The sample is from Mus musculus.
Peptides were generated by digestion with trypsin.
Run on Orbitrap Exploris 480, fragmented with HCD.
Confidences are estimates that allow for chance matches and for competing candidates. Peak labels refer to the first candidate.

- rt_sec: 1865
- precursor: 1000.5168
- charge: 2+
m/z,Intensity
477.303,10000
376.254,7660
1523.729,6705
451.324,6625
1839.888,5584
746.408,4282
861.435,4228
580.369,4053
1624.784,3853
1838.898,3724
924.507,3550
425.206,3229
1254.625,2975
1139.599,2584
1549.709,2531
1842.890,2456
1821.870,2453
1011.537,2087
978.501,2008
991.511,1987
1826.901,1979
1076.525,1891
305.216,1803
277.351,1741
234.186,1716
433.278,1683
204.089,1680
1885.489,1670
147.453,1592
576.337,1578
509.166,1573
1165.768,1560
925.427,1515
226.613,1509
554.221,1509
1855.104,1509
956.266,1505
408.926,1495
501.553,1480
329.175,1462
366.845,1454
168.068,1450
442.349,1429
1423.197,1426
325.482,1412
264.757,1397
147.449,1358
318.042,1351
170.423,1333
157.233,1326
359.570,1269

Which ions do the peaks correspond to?
y(1) 451.324; y(2) 580.369; y(5) 924.507; y(6) 1011.537; y(7) 1139.599; y(8) 1254.625; y(11) 1523.729; y(12) 1624.784; b(1) 376.254; b(2) 477.303; b(5) 746.408; b(6) 861.435; b(8) 1076.525; b(12) 1549.709; precursor-H2O^2 991.511; intact tag 305.216

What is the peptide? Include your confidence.
[+304.2071]-ATPGDDQSSQEEK[+304.2071] - near certain

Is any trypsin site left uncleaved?
None.